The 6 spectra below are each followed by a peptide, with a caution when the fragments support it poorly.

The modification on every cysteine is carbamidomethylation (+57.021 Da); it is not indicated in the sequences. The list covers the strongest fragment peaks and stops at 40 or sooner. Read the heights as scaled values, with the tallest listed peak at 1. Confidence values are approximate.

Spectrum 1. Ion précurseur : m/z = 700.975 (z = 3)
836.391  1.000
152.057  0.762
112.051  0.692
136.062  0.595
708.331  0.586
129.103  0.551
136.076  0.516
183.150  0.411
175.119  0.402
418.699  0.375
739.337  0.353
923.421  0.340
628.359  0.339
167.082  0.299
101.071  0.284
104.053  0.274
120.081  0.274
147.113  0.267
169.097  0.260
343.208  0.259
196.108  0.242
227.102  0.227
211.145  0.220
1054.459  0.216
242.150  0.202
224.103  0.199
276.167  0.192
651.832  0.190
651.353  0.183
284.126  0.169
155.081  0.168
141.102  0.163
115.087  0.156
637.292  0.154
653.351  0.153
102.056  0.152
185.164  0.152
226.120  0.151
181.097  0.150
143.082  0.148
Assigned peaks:
101.071  immonium Q
102.056  immonium E
104.053  immonium M
136.076  immonium Y
175.119  y1
224.103  b3-H3PO4
242.150  int(GAL)
276.167  y2
418.699  y7^2
637.292  b8-H3PO4
708.331  b9-H3PO4
739.337  y6
836.391  y7
923.421  y8
1054.459  y9
Sequence: GS[Phospho]PPTASGALQMSPGYENTR
Chance of being right: 70%
Competing matches: GSPPTAS[Phospho]GALQMSPGYENTR, probability 15%; GSPPT[Phospho]ASGALQMSPGYENTR, probability 5%
Taxon: Neurospora crassa
Precursor neutral mass: 2099.903 Da

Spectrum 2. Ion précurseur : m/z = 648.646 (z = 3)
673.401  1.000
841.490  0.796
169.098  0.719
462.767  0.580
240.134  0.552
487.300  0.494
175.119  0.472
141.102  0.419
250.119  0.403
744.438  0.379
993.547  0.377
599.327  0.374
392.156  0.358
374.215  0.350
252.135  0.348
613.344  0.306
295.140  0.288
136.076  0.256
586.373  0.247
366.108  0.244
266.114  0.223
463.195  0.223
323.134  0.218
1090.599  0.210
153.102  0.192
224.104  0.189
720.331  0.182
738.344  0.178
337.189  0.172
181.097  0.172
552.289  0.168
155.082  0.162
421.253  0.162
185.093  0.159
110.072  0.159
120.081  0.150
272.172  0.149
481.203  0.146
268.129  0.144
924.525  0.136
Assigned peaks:
141.102  int(AP-CO)
155.082  int(GP)
169.098  int(AP)
175.119  y1
185.093  int(PS)
240.134  int(APA)
266.114  b3-H2O
323.134  b4-H2O
337.189  int(PAAP)
366.108  int(PST[Phospho])
374.215  y3
421.253  y8^2
462.767  y9-H3PO4^2
481.203  b6-H2O
487.300  y4
586.373  y5
673.401  y6
720.331  b9-H2O
738.344  b9
744.438  y7
841.490  y8
924.525  y9-H3PO4
Sequence: EGPGSAPAAPST[Phospho]PASVIAQR
Chance of being right: 85%
Competing matches: another sequence or form, probability 15%
Formula: C79H131N24O31P
Taxon: Neurospora crassa
Precursor neutral mass: 1942.916 Da

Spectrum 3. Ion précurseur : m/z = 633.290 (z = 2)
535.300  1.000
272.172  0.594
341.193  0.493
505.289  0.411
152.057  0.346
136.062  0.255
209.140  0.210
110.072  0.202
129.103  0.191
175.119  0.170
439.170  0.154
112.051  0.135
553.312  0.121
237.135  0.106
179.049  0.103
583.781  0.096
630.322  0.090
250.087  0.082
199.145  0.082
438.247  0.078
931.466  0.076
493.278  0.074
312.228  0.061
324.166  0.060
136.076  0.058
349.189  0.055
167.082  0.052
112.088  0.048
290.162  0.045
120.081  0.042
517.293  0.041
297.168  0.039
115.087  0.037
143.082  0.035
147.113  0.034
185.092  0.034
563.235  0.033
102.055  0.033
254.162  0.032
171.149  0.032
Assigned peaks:
102.055  immonium E
110.072  immonium H
112.088  immonium R-NH3
120.081  immonium F
175.119  y1
209.140  a2
237.135  b2
290.162  b3-H2O
630.322  y5
931.466  y8-H3PO4
Sequence: HVAFT[Phospho]PETQR
Chance of being right: 90%
Formula: C52H81N16O19P
Taxon: Neurospora crassa
Precursor neutral mass: 1264.565 Da

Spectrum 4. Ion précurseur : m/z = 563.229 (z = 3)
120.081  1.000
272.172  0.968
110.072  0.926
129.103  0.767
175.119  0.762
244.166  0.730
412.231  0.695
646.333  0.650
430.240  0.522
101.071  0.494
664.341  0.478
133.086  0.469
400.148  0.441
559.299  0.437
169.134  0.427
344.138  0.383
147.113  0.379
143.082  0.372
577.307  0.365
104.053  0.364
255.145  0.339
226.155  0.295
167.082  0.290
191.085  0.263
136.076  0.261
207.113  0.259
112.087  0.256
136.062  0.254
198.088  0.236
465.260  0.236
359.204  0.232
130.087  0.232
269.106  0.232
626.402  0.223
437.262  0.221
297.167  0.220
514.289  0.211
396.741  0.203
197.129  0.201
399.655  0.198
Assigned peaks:
101.071  immonium Q
104.053  immonium M
110.072  immonium H
112.087  immonium R-NH3
120.081  immonium F
175.119  y1
207.113  y4-NH3^2
255.145  y2-NH3
269.106  int(MH)
272.172  y2
359.204  y3
399.655  b7-H3PO4^2
400.148  b3
412.231  y4-H2O
430.240  y4
559.299  y5-H2O
577.307  y5
646.333  y6-H2O
664.341  y6
Sequence: MMHSNS[Phospho]QQSFASPR
Chance of being right: 80%
Competing matches: MMHS[Phospho]NSQQSFASPR, probability 15%
Taxon: Neurospora crassa
Precursor neutral mass: 1686.665 Da

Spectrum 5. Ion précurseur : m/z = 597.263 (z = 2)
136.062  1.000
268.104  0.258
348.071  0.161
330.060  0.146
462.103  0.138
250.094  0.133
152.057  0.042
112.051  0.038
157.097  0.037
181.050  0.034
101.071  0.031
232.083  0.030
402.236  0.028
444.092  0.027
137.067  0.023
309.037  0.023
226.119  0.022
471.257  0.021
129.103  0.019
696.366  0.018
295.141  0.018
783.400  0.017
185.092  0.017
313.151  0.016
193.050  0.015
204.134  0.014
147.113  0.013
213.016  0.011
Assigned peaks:
101.071  immonium Q
129.103  y1-H2O
147.113  y1
157.097  a2
185.092  b2
204.134  y2
295.141  b3-H2O
313.151  b3
402.236  y4
471.257  y5-H3PO4
696.366  y7-H3PO4
783.400  y8-H3PO4
Sequence: SPQSPQS[Phospho]PTGK
Chance of being right: 60%
Competing matches: SPQS[Phospho]PQSPTGK, probability 25%
Taxon: Neurospora crassa
Precursor neutral mass: 1192.511 Da

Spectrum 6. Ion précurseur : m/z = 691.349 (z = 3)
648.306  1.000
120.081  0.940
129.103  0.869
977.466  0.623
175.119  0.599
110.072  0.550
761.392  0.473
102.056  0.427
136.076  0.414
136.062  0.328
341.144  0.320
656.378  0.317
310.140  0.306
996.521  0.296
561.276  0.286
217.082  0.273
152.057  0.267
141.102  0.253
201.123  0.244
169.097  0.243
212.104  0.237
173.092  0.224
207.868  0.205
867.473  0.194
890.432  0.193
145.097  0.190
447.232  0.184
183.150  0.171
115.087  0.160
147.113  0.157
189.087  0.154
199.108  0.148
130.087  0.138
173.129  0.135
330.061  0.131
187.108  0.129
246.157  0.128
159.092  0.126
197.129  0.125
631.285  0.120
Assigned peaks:
102.056  immonium E
159.092  immonium W
175.119  y1
341.144  int(PNE)
447.232  y4
561.276  y5
631.285  y6-NH3
648.306  y6
656.378  b5
761.392  y7
867.473  b7
890.432  y8
977.466  y9
996.521  b8
Sequence: KIWLDPNEVSEISNANSR
Chance of being right: 99%
Formula: C89H142N26O31
Taxon: Neurospora crassa
Precursor neutral mass: 2071.025 Da

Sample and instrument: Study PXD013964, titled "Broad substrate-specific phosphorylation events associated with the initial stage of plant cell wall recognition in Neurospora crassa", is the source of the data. Sample organism: Neurospora crassa. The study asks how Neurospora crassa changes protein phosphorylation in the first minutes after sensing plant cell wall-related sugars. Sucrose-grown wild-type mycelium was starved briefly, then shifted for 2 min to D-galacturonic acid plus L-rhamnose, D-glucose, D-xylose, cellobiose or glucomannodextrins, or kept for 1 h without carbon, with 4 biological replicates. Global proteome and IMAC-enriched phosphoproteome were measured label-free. The proteins were cleaved with trypsin. Data acquired on Q Exactive.